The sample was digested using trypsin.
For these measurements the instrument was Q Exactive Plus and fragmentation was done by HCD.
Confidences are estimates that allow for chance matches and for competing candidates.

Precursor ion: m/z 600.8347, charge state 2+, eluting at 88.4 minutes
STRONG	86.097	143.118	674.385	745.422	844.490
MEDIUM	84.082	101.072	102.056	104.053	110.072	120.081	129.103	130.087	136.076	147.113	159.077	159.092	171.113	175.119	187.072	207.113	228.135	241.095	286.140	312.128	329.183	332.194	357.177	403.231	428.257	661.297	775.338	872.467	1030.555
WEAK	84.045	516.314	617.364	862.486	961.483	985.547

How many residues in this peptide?
13 amino acid residues.

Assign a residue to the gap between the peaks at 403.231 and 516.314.
The difference is 113.083, which corresponds to leucine or isoleucine (L/I), residue mass 113.084.

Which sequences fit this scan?
GLGEVAGTIAGQK [0.99]

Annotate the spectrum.
immonium E-H2O (84.045), immonium K-NH3 (84.082), immonium L/I (86.097), immonium Q (101.072), immonium E (102.056), y1-H2O (129.103), y1-NH3 (130.087), a2 (143.118), y1 (147.113), internal-GT (159.077), b2 (171.113), internal-GE (187.072), b3 (228.135), internal-GEV (286.140), y7-NH3++ (329.183), y3 (332.194), b4 (357.177), y4 (403.231), y5 (516.314), y6 (617.364), y7 (674.385), y8 (745.422), y9 (844.490), y11 (1030.555)

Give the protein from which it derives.
N(6)-adenosine-methyltransferase catalytic subunit METTL3 (Mettl3, Q8C3P7), residues 165 to 177.

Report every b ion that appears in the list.
b2, b3 and b4.

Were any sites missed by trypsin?
No missed cleavages.

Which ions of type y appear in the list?
y1, y3, y4, y5, y6, y7, y8, y9 and y11.